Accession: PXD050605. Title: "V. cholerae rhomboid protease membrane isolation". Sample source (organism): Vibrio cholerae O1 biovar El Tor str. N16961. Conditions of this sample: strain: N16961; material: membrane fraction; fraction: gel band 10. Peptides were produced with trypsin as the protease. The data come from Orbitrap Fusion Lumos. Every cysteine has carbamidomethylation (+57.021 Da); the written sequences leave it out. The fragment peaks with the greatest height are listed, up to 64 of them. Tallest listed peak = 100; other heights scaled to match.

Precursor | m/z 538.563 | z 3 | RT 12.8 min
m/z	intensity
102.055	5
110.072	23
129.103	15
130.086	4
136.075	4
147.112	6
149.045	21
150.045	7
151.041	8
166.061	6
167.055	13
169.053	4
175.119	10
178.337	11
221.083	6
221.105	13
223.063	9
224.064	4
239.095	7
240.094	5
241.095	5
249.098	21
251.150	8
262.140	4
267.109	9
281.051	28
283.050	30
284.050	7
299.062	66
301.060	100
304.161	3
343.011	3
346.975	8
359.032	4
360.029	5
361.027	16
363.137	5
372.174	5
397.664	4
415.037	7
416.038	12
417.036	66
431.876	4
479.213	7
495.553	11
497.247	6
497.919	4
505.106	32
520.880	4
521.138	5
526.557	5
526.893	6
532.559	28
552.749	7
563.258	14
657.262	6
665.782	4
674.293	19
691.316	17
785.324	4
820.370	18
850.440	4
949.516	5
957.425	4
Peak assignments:
y1 175.119
y2 304.161
y4 563.258
y5 691.316
y6 820.370
y7 957.425
y7++ 479.213
y8++ 552.749
y10++ 674.293
y11+++ 495.553
b2 267.109
b5 657.262
b6++ 397.664
y10-NH3++ 665.782
b2-H2O 249.098
b3-H2O 363.137
a1 102.055
precursor-H2O+++ 532.559
imm(H) 110.072
Suggested sequence: EHNEFHEQCVER (prob. 99%)
Monoisotopic mass: 1612.6689 Da
Bond coverage: 9 of 11
Source protein: NADPH-dependent 7-cyano-7-deazaguanine reductase (queF, Q9KTK0)
Position in protein: 222-233
Protein's organism: Vibrio cholerae
Observed mass: 1612.667 Da